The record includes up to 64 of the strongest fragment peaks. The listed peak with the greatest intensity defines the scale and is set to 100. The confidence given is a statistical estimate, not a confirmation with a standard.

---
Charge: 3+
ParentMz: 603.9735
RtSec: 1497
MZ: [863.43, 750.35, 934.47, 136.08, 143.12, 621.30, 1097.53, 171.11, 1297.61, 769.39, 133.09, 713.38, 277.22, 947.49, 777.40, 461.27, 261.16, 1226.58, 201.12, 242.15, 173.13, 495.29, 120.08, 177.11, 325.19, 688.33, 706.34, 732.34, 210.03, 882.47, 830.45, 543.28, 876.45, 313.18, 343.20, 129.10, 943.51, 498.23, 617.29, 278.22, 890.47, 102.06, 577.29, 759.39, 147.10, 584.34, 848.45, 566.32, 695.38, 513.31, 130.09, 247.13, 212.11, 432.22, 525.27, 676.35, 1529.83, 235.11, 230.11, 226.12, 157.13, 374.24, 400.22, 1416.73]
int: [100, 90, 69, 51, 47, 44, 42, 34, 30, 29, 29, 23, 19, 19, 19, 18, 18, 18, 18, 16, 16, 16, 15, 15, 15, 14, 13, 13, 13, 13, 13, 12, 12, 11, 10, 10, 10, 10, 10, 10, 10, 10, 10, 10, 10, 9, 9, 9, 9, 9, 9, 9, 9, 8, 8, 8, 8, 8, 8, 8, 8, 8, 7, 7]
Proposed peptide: AVAASIAEYAIEC[Carbamidomethyl]SLNK
Match probability: 99%
Other candidates: none in contention
Modifications: carbamidomethylation on C13 | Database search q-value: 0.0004 | Residues whose order the peaks leave open: A1-V2, N16-K17
Peaks accounted for:
129.10	y1-H2O
130.09	y1-NH3
136.08	immonium Y
143.12	a2
171.11	b2
173.13	int(SI-CO)
201.12	int(SI)
230.11	int(AAS)
242.15	b3
261.16	y2
313.18	b4
343.20	int(AASI)
374.24	y3
400.22	b5
432.22	y7 2+
461.27	y4
495.29	b6-H2O
513.31	b6
566.32	b7-H2O
584.34	b7
621.30	y5
695.38	b8-H2O
713.38	b8
732.34	y6-H2O
750.35	y6
848.45	a9
863.43	y7
876.45	b9
934.47	y8
947.49	b10
1097.53	y9
1226.58	y10
1297.61	y11

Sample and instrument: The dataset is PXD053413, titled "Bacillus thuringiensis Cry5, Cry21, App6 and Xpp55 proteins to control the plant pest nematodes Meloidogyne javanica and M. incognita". Organism(s): Bacillus thuringiensis. Digestion was done with trypsin. Acquisition instrument: TripleTOF 6600.